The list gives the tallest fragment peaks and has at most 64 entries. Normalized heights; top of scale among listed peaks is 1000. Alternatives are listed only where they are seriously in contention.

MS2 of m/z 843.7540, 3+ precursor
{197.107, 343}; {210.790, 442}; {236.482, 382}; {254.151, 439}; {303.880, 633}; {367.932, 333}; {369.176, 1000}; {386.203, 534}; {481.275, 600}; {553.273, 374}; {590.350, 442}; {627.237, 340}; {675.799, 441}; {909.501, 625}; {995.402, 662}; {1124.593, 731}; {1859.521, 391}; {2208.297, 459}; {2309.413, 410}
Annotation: y6 590.350, y9 +FTA 909.501, y11 +NT 1124.593, b2 +[Delta:H(2)C(2)]-IN 254.151, b3 +D 369.176, b9 995.402, int(PDANND) 627.237
Call: [Delta:H(2)C(2)]-INDPDANNDPTLVNTFTASSAVVK
Estimated confidence: very low, 35%

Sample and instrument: The origin of the sample is Nitrososphaera viennensis EN76. Conditions of this sample: strain: EN76; material: membrane fraction; medium: freshwater medium with ammonium chloride and pyruvate; setting: continuous bioreactor culture; extract: n-dodecyl-beta-D-maltoside solubilised membrane proteins, gel bands. Proteolysis was carried out with trypsin. The instrument in this experiment was Q Exactive HF. The software merged each recognised isotope cluster into one peak at charge 1.